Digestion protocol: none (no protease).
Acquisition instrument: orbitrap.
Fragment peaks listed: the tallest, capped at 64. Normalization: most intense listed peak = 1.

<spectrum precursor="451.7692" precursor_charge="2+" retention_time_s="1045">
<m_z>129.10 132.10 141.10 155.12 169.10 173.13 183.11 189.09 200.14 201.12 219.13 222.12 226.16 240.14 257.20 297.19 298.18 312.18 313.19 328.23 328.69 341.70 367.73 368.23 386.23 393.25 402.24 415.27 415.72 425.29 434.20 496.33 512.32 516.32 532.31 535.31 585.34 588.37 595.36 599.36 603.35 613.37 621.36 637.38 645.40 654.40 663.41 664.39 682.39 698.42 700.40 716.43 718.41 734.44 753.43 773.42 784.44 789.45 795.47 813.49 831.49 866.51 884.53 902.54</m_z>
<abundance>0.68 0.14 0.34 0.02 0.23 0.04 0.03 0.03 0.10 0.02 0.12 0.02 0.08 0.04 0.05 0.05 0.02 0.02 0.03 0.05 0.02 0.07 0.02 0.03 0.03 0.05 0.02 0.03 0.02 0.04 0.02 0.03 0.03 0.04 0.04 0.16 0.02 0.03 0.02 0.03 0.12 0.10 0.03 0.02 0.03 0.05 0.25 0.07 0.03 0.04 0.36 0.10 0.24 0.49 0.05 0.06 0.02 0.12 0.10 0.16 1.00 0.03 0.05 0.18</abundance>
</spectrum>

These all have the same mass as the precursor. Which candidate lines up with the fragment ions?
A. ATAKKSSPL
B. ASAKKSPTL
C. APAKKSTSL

Select C (APAKKSTSL). Number of matched b and y ions: 3 for A, 3 for B and 12 for C.

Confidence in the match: near certain, 99%
Annotated peaks: y1 132.10; y2 219.13; y5 535.31; y6 663.41; y7 734.44; y7++ 367.73; y8 831.49; b2 169.10; b3 240.14; b4 368.23; b5 496.33; b8++ 386.23; y2-H2O 201.12; y6-H2O 645.40; y7-H2O 716.43; y8-H2O 813.49; b3-H2O 222.12; b8-H2O 753.43; a2 141.10; precursor 902.54; internal-ST 189.09; internal-AK 200.14; internal-KK 257.20; internal-PAK 297.19; internal-AKK 328.23; internal-AKKS 415.27; internal-PAKK 425.29; internal-PAKKS 512.32; internal-PAKKST 613.37